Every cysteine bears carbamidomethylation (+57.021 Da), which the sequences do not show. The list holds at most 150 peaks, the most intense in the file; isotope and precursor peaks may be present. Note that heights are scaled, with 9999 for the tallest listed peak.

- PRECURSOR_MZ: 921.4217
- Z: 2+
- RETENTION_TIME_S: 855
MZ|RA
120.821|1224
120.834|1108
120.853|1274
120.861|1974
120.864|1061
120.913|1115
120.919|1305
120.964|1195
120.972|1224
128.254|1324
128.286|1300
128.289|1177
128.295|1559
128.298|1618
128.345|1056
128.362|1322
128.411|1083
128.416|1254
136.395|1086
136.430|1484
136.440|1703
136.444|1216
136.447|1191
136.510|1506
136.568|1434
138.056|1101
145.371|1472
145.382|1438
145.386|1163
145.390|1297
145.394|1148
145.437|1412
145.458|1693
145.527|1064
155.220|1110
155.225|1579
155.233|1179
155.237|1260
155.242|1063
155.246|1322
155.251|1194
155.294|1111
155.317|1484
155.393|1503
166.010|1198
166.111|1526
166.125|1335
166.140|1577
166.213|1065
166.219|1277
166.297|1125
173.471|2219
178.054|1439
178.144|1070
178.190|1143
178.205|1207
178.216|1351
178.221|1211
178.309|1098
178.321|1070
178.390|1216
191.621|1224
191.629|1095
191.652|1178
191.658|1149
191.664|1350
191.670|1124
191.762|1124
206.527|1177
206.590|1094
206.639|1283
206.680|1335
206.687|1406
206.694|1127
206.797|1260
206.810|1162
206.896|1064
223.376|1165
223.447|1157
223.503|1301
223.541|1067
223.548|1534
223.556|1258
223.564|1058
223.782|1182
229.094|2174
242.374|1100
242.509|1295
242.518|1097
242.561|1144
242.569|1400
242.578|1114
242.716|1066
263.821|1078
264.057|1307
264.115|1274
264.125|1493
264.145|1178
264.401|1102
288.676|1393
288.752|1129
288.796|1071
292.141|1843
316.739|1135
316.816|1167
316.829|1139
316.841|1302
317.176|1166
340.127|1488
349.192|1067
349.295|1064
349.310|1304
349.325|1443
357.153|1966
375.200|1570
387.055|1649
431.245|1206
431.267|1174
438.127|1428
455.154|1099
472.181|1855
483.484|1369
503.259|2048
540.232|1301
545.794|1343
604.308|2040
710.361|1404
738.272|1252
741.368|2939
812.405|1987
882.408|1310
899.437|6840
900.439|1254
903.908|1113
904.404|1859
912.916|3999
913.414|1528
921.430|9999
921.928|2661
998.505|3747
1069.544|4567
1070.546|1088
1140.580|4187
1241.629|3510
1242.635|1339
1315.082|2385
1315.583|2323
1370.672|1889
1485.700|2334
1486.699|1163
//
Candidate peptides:
1. NNQDETAAVSAHTGAGKGN [near certain, 99%]
PTMs: none
Monoisotopic mass: 1840.8300 Da
Precursor mass error: -0.6 ppm
Intensity explained: 31%
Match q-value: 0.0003
Peptide ends: one end was not made by the enzyme
Assignments:
* 375.200 = y4
* 503.259 = y6
* 604.308 = y7
* 741.368 = y8
* 812.405 = y9
* 899.437 = y10
* 998.505 = y11
* 1069.544 = y12
* 1140.580 = y13
* 1241.629 = y14
* 1370.672 = y15
* 1485.700 = y16
* 229.094 = b2
* 357.153 = b3
* 472.181 = b4
* 882.408 = y10-NH3
* 340.127 = b3-NH3
* 455.154 = b4-NH3
* 912.916 = p-NH3++
* 921.430 = p++
* 900.439 = y10 M+1
* 913.414 = p-NH3++ M+1
* 921.928 = p++ M+1
* 1070.546 = y12 M+1
* 1242.635 = y14 M+1
* 1486.699 = y16 M+1

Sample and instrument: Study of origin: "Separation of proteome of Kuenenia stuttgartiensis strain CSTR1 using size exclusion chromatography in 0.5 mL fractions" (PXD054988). The specimen is from Candidatus Kuenenia stuttgartensis. Sample conditions: run type: fraction series; strain: CSTR1; material: cell extract; extract: size exclusion fraction F3 (0.5 mL); fraction: F3. Digestion of the proteins employed trypsin. Fragmentation was carried out by HCD, with Orbitrap Fusion as the instrument.